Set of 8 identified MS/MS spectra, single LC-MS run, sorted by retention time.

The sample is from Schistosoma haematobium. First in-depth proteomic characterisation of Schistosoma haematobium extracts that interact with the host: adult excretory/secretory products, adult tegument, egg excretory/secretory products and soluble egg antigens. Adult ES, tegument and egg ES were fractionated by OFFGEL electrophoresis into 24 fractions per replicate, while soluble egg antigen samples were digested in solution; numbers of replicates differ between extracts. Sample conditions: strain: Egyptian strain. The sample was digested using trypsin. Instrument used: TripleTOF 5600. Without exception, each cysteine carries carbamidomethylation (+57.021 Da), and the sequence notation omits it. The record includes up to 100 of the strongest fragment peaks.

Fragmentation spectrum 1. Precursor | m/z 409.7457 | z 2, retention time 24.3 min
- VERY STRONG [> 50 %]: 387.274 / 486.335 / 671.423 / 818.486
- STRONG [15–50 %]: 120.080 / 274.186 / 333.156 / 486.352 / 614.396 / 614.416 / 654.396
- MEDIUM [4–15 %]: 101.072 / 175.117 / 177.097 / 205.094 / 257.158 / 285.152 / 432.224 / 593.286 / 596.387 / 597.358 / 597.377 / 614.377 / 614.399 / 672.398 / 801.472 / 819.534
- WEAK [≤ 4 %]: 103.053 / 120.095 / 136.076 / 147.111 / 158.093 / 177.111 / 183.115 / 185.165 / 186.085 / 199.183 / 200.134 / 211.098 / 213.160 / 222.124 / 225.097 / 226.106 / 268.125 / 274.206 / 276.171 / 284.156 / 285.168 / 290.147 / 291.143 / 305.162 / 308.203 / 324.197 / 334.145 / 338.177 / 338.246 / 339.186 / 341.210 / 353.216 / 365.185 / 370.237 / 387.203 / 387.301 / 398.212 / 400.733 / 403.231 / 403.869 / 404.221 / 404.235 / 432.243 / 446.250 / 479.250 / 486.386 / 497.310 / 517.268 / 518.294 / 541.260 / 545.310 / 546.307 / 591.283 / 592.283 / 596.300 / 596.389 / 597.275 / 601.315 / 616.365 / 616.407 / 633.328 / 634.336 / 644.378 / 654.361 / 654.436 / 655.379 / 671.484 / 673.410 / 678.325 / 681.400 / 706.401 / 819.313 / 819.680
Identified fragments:
m/z 175.117: y1
m/z 274.186: y2
m/z 387.274: y3
m/z 486.335: y4
m/z 614.399: y5
m/z 671.423: y6
m/z 205.094: b2
m/z 333.156: b3
m/z 432.224: b4
m/z 545.310: b5
m/z 644.378: b6
m/z 158.093: y1-NH3
m/z 257.158: y2-NH3
m/z 370.237: y3-NH3
m/z 597.377: y5-NH3
m/z 654.396: y6-NH3
m/z 305.162: a3
m/z 818.486: p
m/z 185.165: internal VI-CO
m/z 213.160: internal VI
m/z 101.072: immonium Q
m/z 120.080: immonium F
Match: FGQVIVR
Reliability: high, 99%
Modifications: none; Calculated mass: 817.4810 Da; Bond coverage: 6 of 6; Order not fixed by the main ion series: none

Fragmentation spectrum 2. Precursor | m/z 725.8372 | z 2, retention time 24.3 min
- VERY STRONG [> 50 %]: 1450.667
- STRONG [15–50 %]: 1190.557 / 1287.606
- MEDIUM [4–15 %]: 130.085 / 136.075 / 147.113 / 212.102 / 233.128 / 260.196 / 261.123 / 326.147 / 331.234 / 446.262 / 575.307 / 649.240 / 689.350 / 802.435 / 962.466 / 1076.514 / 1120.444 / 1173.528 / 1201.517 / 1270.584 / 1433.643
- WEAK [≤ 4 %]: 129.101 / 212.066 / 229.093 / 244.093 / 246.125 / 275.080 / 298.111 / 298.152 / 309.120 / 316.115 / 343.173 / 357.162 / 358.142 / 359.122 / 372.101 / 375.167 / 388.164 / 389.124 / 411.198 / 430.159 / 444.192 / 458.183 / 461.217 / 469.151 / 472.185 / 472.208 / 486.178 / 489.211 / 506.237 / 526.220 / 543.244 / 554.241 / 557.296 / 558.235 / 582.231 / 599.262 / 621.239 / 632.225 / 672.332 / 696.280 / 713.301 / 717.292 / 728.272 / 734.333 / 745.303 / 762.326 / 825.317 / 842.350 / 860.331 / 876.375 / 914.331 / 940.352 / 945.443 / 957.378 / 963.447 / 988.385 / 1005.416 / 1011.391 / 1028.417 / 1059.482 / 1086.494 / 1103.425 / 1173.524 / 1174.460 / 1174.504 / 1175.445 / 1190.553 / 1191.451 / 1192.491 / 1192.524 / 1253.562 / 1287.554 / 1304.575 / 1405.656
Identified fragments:
m/z 147.113: y1
m/z 260.196: y2
m/z 331.234: y3
m/z 446.262: y4
m/z 575.307: y5
m/z 689.350: y6
m/z 802.435: y7
m/z 962.466: y8
m/z 1076.514: y9
m/z 1190.553: y10
m/z 1287.606: y11
m/z 261.123: b2
m/z 375.167: b3
m/z 489.211: b4
m/z 649.240: b5
m/z 762.326: b6
m/z 876.375: b7
m/z 1005.416: b8
m/z 1120.444: b9
m/z 1304.575: b11
m/z 129.101: y1-H2O
m/z 130.085: y1-NH3
m/z 557.296: y5-H2O
m/z 672.332: y6-NH3
m/z 945.443: y8-NH3
m/z 1059.482: y9-NH3
m/z 1173.524: y10-NH3
m/z 1270.584: y11-NH3
m/z 357.162: b3-H2O
m/z 358.142: b3-NH3
m/z 472.185: b4-NH3
m/z 632.225: b5-NH3
m/z 745.303: b6-NH3
m/z 988.385: b8-NH3
m/z 1103.425: b9-NH3
m/z 1174.460: b10-NH3
m/z 1287.554: b11-NH3
m/z 233.128: a2
m/z 461.217: a4
m/z 734.333: a6
m/z 1450.667: p
m/z 212.102: internal PN
m/z 229.093: internal NN
m/z 244.093: internal NE
m/z 275.080: internal NC
m/z 316.115: internal EDA
m/z 326.147: internal PNN
m/z 359.122: internal NED
m/z 388.164: internal NCL
m/z 389.124: internal NNC
m/z 430.159: internal NEDA
m/z 472.208: internal LNED
m/z 486.178: internal PNNC
m/z 599.262: internal PNNCL
m/z 136.075: immonium Y
Match: YPNNCLNEDAIK
Reliability: high, 99%
Modifications: only the fixed ones; Calculated mass: 1449.6558 Da; Bond coverage: 11 of 11; Order not fixed by the main ion series: none

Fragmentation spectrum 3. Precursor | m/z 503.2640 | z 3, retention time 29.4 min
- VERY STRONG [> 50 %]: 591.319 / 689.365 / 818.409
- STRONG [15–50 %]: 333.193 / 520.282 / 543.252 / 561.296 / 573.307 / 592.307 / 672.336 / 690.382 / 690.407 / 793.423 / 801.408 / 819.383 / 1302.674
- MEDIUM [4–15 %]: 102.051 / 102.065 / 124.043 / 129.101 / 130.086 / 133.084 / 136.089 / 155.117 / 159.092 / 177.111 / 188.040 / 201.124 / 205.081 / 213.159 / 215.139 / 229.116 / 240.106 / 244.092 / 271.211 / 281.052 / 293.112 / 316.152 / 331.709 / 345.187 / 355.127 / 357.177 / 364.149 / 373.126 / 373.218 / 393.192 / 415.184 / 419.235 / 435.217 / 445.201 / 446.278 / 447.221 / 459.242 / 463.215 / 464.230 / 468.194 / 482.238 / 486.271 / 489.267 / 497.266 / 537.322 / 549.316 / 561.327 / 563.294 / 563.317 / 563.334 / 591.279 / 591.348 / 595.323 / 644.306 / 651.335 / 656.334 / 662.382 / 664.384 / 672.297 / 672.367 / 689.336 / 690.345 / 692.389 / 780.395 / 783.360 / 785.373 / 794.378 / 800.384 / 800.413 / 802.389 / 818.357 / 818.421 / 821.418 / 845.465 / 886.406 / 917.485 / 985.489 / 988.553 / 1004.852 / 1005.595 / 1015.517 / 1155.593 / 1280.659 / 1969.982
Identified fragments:
m/z 333.193: y2
m/z 446.278: y3
m/z 561.296: y4
m/z 689.365: y5
m/z 345.187: y5^2+
m/z 818.409: y6
m/z 917.485: y7
m/z 459.242: y7^2+
m/z 690.345: y11^2+
m/z 520.282: b4
m/z 591.319: b5
m/z 690.382: b6
m/z 130.086: y1-NH3
m/z 672.336: y5-NH3
m/z 800.384: y6-H2O
m/z 373.218: b3-H2O
m/z 573.307: b5-H2O
m/z 672.367: b6-H2O
m/z 801.408: b7-H2O
m/z 802.389: b7-NH3
m/z 497.266: p-H2O^3+
m/z 244.092: internal QD
m/z 357.177: internal VEQ
m/z 159.092: immonium W
Match: KVYEAVEQDLWK
Reliability: high, 99%
Modifications: none; Calculated mass: 1506.7718 Da; Bond coverage: 8 of 11; Order not fixed by the main ion series: V2-E4, W11-K12

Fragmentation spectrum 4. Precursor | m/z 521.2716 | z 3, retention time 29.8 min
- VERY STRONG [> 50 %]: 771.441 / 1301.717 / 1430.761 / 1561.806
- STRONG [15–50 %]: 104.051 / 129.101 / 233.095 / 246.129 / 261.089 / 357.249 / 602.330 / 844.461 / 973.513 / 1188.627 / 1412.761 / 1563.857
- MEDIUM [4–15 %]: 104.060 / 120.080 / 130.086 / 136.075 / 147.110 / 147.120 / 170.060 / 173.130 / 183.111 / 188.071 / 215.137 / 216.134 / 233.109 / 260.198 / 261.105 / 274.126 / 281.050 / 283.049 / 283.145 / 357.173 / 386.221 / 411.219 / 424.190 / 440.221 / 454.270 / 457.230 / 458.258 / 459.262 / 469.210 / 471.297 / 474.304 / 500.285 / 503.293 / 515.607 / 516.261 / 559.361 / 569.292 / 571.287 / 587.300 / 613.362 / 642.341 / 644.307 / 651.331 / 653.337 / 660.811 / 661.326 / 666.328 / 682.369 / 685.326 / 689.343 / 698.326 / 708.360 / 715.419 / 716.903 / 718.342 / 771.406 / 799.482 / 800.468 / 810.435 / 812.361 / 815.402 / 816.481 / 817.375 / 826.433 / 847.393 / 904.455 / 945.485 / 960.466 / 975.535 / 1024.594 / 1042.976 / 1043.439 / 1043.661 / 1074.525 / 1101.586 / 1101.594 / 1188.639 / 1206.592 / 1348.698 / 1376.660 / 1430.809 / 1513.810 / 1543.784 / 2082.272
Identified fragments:
m/z 147.110: y1
m/z 260.198: y2
m/z 357.249: y3
m/z 471.297: y4
m/z 602.330: y5
m/z 715.419: y6
m/z 844.461: y7
m/z 973.513: y8
m/z 1101.594: y9
m/z 1188.627: y10
m/z 1301.717: y11
m/z 1430.761: y12
m/z 261.089: b2
m/z 718.342: b6
m/z 847.393: b7
m/z 424.190: b7^2+
m/z 960.466: b8
m/z 708.360: b12^2+
m/z 129.101: y1-H2O
m/z 130.086: y1-NH3
m/z 454.270: y4-NH3
m/z 826.433: y7-H2O
m/z 1412.761: y12-H2O
m/z 571.287: b5-H2O
m/z 233.095: a2
m/z 1561.806: p
m/z 458.258: internal EISK
m/z 104.051: immonium M
Match: MEISKEELMNPIK
Reliability: high, 99%
Modifications: none; Calculated mass: 1560.7892 Da; Bond coverage: 12 of 12; Order not fixed by the main ion series: none

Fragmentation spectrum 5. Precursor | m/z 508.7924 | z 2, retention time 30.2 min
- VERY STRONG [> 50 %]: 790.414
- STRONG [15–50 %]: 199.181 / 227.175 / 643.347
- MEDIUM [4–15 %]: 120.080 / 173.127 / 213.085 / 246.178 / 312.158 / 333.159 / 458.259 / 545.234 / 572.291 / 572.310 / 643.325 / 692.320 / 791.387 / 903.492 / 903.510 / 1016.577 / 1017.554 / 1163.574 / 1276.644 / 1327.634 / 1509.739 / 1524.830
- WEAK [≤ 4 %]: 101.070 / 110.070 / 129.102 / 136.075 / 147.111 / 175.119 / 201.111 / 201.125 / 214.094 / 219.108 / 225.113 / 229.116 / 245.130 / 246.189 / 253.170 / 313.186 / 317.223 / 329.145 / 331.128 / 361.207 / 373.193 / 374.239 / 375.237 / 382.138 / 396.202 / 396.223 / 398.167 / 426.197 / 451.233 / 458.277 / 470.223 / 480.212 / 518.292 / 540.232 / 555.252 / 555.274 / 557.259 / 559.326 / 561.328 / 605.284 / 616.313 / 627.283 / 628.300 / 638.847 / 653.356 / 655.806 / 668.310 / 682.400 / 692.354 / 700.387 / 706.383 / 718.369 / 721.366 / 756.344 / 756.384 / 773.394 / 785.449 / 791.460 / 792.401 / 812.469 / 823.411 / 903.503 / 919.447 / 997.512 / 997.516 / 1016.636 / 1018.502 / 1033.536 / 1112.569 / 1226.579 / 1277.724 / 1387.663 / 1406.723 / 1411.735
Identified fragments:
m/z 147.111: y1
m/z 246.178: y2
m/z 361.207: y3
m/z 458.259: y4
m/z 572.310: y5
m/z 643.347: y6
m/z 790.414: y7
m/z 903.492: y8
m/z 227.175: b2
m/z 374.239: b3
m/z 559.326: b5
m/z 129.102: y1-H2O
m/z 555.274: y5-NH3
m/z 773.394: y7-NH3
m/z 199.181: a2
m/z 1016.577: p
m/z 213.085: internal PD
m/z 398.167: internal ANPD
m/z 426.197: internal NPDV
m/z 120.080: immonium F
Match: LLFANPDVK
Reliability: high, 99%
Modifications: none; Calculated mass: 1015.5702 Da; Bond coverage: 8 of 8; Order not fixed by the main ion series: none

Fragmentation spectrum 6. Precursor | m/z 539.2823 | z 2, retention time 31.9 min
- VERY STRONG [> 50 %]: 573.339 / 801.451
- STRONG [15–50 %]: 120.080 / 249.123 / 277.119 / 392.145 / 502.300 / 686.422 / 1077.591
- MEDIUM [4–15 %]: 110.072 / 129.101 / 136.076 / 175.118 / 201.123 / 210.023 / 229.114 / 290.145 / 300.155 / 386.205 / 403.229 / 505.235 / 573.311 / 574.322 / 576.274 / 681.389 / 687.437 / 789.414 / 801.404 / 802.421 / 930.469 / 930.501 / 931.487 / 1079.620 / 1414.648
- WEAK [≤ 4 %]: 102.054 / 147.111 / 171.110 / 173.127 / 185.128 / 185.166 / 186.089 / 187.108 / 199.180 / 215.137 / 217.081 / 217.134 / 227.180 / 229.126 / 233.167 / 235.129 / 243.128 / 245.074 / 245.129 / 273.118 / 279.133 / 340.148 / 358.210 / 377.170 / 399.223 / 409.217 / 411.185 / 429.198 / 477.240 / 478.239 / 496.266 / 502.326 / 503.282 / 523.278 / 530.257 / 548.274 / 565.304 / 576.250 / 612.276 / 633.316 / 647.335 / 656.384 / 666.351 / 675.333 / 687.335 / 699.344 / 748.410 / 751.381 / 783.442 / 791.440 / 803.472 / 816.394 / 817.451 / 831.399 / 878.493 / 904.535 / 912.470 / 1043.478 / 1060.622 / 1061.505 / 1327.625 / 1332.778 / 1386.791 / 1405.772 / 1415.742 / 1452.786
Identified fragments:
m/z 175.118: y1
m/z 290.145: y2
m/z 403.229: y3
m/z 502.300: y4
m/z 573.339: y5
m/z 686.422: y6
m/z 801.451: y7
m/z 930.501: y8
m/z 277.119: b2
m/z 392.145: b3
m/z 505.235: b4
m/z 576.274: b5
m/z 675.333: b6
m/z 273.118: y2-NH3
m/z 386.205: y3-NH3
m/z 783.442: y7-H2O
m/z 912.470: y8-H2O
m/z 249.123: a2
m/z 477.240: a4
m/z 548.274: a5
m/z 185.128: internal LA
m/z 300.155: internal DLA
m/z 399.223: internal DLAV
m/z 429.198: internal EDLA
m/z 102.054: immonium E
m/z 120.080: immonium F
Match: FEDLAVLDR
Reliability: high, 99%
Modifications: none; Calculated mass: 1076.5502 Da; Bond coverage: 8 of 8; Order not fixed by the main ion series: none

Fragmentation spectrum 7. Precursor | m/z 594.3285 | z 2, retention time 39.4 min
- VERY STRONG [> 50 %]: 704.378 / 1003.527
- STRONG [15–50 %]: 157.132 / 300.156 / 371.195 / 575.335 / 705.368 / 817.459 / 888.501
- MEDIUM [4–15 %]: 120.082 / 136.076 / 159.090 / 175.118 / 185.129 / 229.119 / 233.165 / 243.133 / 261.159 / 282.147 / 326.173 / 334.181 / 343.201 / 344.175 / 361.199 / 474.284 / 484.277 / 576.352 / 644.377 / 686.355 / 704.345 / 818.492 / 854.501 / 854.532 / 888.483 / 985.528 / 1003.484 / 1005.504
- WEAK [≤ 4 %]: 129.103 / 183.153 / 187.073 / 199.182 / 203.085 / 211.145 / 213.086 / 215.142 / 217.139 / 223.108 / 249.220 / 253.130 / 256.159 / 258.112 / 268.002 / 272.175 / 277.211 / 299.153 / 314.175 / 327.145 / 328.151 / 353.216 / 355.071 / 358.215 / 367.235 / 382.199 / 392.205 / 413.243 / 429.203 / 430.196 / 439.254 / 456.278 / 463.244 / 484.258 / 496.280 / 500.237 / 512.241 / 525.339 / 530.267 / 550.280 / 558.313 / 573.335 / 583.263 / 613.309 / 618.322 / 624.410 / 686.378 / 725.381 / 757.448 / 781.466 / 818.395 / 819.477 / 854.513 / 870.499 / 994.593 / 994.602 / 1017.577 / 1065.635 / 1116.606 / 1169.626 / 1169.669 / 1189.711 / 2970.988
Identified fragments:
m/z 175.118: y1
m/z 361.199: y2
m/z 474.284: y3
m/z 575.335: y4
m/z 704.378: y5
m/z 817.459: y6
m/z 888.501: y7
m/z 1003.527: y8
m/z 1116.606: y9
m/z 185.129: b2
m/z 300.156: b3
m/z 371.195: b4
m/z 484.277: b5
m/z 344.175: y2-NH3
m/z 558.313: y4-NH3
m/z 686.355: y5-H2O
m/z 870.499: y7-H2O
m/z 985.528: y8-H2O
m/z 282.147: b3-H2O
m/z 157.132: a2
m/z 343.201: a4
m/z 187.073: internal DA
m/z 229.119: internal LD
m/z 243.133: internal LE
m/z 413.243: internal LDAL
m/z 429.203: internal DALE
m/z 159.090: immonium W
Match: ALDALETIWR
Reliability: high, 99%
Modifications: none; Calculated mass: 1186.6346 Da; Bond coverage: 9 of 9; Order not fixed by the main ion series: none

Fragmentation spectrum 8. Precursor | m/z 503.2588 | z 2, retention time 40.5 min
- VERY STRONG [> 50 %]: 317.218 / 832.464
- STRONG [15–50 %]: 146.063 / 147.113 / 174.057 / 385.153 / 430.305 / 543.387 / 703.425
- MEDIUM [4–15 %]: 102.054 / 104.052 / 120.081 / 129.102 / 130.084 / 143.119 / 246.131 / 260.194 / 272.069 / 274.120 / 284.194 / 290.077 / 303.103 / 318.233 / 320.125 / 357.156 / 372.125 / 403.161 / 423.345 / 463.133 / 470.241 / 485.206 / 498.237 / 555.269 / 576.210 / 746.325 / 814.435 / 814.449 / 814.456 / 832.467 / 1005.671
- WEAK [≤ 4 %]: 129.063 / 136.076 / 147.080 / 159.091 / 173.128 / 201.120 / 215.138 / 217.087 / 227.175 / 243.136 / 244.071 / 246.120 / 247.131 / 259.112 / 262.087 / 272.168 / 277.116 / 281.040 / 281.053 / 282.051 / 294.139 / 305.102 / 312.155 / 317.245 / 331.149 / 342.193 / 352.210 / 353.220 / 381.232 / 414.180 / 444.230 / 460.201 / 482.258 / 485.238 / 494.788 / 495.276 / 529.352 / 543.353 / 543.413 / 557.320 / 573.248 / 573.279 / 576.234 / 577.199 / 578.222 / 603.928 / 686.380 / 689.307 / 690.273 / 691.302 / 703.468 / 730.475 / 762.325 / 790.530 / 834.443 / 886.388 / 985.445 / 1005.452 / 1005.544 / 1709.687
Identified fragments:
m/z 147.113: y1
m/z 260.194: y2
m/z 317.218: y3
m/z 430.305: y4
m/z 543.387: y5
m/z 703.425: y6
m/z 352.210: y6^2+
m/z 832.464: y7
m/z 174.057: b1
m/z 303.103: b2
m/z 463.133: b3
m/z 576.210: b4
m/z 689.307: b5
m/z 746.325: b6
m/z 129.102: y1-H2O
m/z 130.084: y1-NH3
m/z 686.380: y6-NH3
m/z 814.449: y7-H2O
m/z 146.063: a1
m/z 227.175: internal II
m/z 444.230: internal CIIG
m/z 102.054: immonium E
m/z 104.052: immonium M
Match: (+42.01)-MECIIGIK
Reliability: high, 99%
Modifications: acetylation on the N-terminus; Calculated mass: 1004.5035 Da; Bond coverage: 7 of 7; Order not fixed by the main ion series: none